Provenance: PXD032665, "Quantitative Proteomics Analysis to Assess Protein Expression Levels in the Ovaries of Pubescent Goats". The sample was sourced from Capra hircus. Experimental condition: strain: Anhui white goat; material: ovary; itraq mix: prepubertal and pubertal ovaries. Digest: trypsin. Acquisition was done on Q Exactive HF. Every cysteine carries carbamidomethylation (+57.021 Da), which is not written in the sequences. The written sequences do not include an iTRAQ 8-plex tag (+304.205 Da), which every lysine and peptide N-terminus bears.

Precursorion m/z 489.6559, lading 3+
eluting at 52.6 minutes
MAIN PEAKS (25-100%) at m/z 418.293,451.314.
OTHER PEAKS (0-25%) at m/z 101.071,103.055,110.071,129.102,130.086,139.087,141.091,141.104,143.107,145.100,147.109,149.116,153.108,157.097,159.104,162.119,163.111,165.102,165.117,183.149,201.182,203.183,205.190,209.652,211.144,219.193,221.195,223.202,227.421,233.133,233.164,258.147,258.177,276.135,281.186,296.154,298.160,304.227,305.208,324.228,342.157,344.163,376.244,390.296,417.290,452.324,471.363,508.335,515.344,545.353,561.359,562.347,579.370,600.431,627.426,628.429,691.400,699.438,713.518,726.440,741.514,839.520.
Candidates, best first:
#1 IPLIFQK: high
Mods: only the fixed ones
Molecular formula: C57[13C]14H119N15[15N]2O15
Precursor error: -1.6 ppm
Share of listed intensity explained: 57%
Bond coverage: 6 of 6
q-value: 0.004
Measured neutral mass: 1465.946 Da
Residues the ladder does not order: none
Fragment ions: 451.314 = y1 +K, 579.370 = y2 +Q, 726.440 = y3 +F, 839.520 = y4 +I, 418.293 = b1 +I, 515.344 = b2 +P, 628.429 = b3 +L, 741.514 = b4 +I, 561.359 = y2-H2O, 562.347 = y2-NH3, 390.296 = a1, 600.431 = a3, 713.518 = a4, 183.149 = int(PL-CO), 211.144 = int(PL), 324.228 = int(PLI), 101.071 = imm(Q), 305.208 = cleaved tag